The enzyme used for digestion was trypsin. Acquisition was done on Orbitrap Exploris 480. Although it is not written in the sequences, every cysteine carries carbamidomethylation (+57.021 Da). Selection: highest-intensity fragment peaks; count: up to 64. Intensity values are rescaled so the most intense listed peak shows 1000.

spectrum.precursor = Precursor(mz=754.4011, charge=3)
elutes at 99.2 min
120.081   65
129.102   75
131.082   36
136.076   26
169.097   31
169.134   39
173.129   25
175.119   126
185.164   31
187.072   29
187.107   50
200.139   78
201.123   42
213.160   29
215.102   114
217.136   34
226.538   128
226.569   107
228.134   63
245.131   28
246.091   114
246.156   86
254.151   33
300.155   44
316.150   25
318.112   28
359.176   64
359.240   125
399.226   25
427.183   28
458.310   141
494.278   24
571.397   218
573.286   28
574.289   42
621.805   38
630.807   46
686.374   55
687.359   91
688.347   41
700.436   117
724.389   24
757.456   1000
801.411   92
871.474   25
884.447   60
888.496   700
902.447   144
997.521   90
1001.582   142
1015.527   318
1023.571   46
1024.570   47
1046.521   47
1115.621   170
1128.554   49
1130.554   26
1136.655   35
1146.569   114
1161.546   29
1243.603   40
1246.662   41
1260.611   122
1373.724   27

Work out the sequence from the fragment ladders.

With m/z 754.4011 and charge 3+, the precursor has a neutral mass of 2260.181 Da.

The y series is read from the C-terminus and starts from water plus a proton (19.018):
y1 175.119: +156.101 = R
y2 246.156: +71.037 = A
y3 359.240: +113.084 = L/I
y4 458.310: +99.070 = V
y5 571.397: +113.087 = L/I
y6 700.436: +129.039 = E
y7 757.456: +57.020 = G
y8 888.496: +131.040 = M
y9 1001.582: +113.086 = L/I
y10 1115.621: +114.039 = N
y11 1246.662: +131.041 = M
Last y ion to MH+: 1014.53 = a gap, left open

The b series goes from the N-terminus, and its starting value is a proton (1.007):
b2 215.102: +214.095 = a mass that would fit D + V
b3 316.150: +101.048 = T
b5 573.286: +257.136 = a mass that would fit A + W, or E + K, or R + T
b6 686.374: +113.088 = L/I
b7 801.411: +115.037 = D
b8 902.447: +101.036 = T
b9 1015.527: +113.080 = L/I
b10 1146.569: +131.042 = M
b11 1260.611: +114.042 = N

So far the sequence reads {214.095}T{257.136}LDTLMNLMGELVLAR, with masses in place of the unread parts. Read L as L or I.

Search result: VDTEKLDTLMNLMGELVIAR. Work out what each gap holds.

The gap of 214.095 is VD, calculated 214.095.
The gap of 257.136 is EK, calculated 257.138.
Its calculated mass is 2260.181 Da, and the precursor gives 2260.181.

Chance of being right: 99%
Assigned peaks: y7 757.456 | y8 888.496 | b9 1015.527 | y5 571.397 | y10 1115.621 | b8 902.447 | y9 1001.582 | y4 458.310 | y1 175.119 | y3 359.240 | b11 1260.611 | y6 700.436 | b10 1146.569 | internal MN 246.091 | b2 215.102 | b7 801.411 | b12^2 687.359 | b9-H2O 997.521 | y2 246.156 | internal NL-CO 200.139 | internal LMN 359.176 | internal NL 228.134 | b8-H2O 884.447 | b6 686.374 | a2 187.107 | b10-H2O 1128.554 | b11^2 630.807 | internal GEL 300.155 | y11 1246.662 | b11-NH3 1243.603 | b11-H2O^2 621.805 | internal LM-CO 217.136 | internal LV-CO 185.164 | internal LV 213.160 | internal GE 187.072 | b4-H2O 427.183 | b5 573.286 | internal MGE 318.112 | internal LM 245.131 | internal GELV 399.226 | b3 316.150 | y8-NH3 871.474